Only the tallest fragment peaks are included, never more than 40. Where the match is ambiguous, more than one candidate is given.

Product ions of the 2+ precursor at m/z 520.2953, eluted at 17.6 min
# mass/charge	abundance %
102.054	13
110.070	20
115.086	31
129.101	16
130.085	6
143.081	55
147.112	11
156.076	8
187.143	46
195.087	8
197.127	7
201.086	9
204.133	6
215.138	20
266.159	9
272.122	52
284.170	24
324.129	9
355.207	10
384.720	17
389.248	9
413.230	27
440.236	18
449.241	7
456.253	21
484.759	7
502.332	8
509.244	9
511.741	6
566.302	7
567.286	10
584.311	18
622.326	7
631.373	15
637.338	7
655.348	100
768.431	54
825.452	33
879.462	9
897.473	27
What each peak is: 147.112 = y1, 204.133 = y2, 389.248 = y3, 502.332 = y4, 631.373 = y5, 768.431 = y6, 384.720 = y6^2, 825.452 = y7, 413.230 = y7^2, 215.138 = b2, 129.101 = y1-18, 130.085 = y1-17, 197.127 = b2-18, 187.143 = a2, 324.129 = internal-GHE, 102.054 = imm E, 110.070 = imm H
ID: TIGHEIK(cam)GK (high, 90%)
Modified residues: carbamidomethylation on K7
Molecular formula: C45H78N14O14
Calculated monoisotopic mass: 1038.5822 Da
Precursor error: -5.9 ppm
Intensity explained: 41%
Backbone bonds with an ion: 7 of 8
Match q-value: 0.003
Source protein: Glutamate dehydrogenase (Fjoh_0708, A5FM33)
Location: 223-231
Protein's organism: Flavobacterium johnsoniae
Neutral mass: 1038.576 Da
Residues whose order the peaks leave open: T1-I2

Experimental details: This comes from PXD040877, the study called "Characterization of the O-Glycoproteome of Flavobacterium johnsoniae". The sample derives from Flavobacterium johnsoniae UW101. Recorded for this sample: strain: UW101; material: soluble fraction; extract: SDS-PAGE gel bands, trypsin digest. The digestion used trypsin. Instrument: Orbitrap Fusion Lumos.